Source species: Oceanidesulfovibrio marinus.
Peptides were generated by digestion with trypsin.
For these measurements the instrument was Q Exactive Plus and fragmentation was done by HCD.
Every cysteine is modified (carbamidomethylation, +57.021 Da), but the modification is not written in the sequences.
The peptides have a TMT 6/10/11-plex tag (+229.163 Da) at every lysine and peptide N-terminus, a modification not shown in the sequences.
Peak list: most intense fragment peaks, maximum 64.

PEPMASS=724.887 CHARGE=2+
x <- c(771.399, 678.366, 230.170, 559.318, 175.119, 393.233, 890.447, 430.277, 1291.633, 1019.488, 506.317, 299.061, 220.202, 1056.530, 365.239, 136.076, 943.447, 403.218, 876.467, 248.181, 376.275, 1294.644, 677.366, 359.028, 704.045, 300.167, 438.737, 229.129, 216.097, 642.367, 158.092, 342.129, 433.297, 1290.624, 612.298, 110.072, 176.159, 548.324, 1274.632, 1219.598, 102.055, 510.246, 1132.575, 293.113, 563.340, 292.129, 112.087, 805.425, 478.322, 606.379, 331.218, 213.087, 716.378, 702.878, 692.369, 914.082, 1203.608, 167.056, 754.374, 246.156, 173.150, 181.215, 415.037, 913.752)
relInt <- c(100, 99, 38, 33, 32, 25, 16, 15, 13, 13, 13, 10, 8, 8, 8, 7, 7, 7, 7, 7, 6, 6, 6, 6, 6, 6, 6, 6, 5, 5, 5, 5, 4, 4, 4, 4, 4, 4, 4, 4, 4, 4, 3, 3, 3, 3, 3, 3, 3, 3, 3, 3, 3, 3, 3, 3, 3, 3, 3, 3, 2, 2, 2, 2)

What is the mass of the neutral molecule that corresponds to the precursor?
1447.759 Da = 2 × (m/z − 1.00728).

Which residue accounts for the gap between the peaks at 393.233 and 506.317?
The residue mass of leucine or isoleucine (L/I) is 113.084, which matches the gap of 113.084.

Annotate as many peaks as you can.
m/z 175.12: y1
m/z 246.16: y2
m/z 430.28: y4
m/z 559.32: y5
m/z 771.40: y7
m/z 943.45: y9
m/z 1056.53: y10
m/z 393.23: b1
m/z 506.32: b2
m/z 563.34: b3
m/z 678.37: b4
m/z 890.45: b6
m/z 1019.49: b7
m/z 1132.58: b8
m/z 1203.61: b9
m/z 158.09: y1-NH3
m/z 229.13: y2-NH3
m/z 300.17: y3-NH3
m/z 754.37: y7-NH3
m/z 365.24: a1
m/z 478.32: a2
m/z 213.09: int. DP
m/z 342.13: int. PDE
m/z 102.06: imm E
m/z 112.09: imm R-NH3
m/z 136.08: imm Y
m/z 230.17: cleaved tag

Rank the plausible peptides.
YLGDPDEIAAR (confidence 0.99)